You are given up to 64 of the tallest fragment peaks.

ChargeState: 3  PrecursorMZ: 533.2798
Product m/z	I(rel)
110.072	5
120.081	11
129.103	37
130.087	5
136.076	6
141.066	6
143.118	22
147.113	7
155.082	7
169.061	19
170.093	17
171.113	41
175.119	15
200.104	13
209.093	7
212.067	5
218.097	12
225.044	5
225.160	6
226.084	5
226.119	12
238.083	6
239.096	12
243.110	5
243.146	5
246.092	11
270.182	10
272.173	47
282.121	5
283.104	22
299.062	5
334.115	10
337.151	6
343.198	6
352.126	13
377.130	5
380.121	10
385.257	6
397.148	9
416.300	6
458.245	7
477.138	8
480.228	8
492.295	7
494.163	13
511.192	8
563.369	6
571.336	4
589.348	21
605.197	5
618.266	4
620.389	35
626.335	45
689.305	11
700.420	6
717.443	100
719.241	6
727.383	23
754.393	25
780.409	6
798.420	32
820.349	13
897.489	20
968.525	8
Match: [Gln->pyro-Glu]-QGNNNQNKPGFLRK
Reliability: near certain
Runners-up: none found
Mods: cyclisation to pyroglutamate on the N-terminus | Molecular formula: C68H108N24O21 | Cleavages seen: 9 of 13 | Protein: RNA-binding protein 27 (RBM27, Q9P2N5) | Protein positions: 581-594
Marked peaks: y1 at 147.113 | y3 at 416.300 | y4 at 563.369 | y5 at 620.389 | y6 at 717.443 | b2 at 169.061 | b3 at 283.104 | b4 at 397.148 | b5 at 511.192 | y1-H2O at 129.103 | y1-NH3 at 130.087 | y6-NH3 at 700.420 | b4-NH3 at 380.121 | b5-NH3 at 494.163 | a2 at 141.066 | int. PGFLR at 571.336 | immonium F at 120.081

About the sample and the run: Organism(s): Homo sapiens. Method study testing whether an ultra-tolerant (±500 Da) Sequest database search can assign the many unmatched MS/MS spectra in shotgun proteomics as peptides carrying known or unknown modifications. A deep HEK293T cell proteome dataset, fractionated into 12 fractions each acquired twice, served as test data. Recorded for this sample: strain: HEK293T; material: cells; method: Q Exactive, data-dependent MS/MS. Enzyme used for proteolysis: trypsin. Tandem mass spectra were obtained by HCD.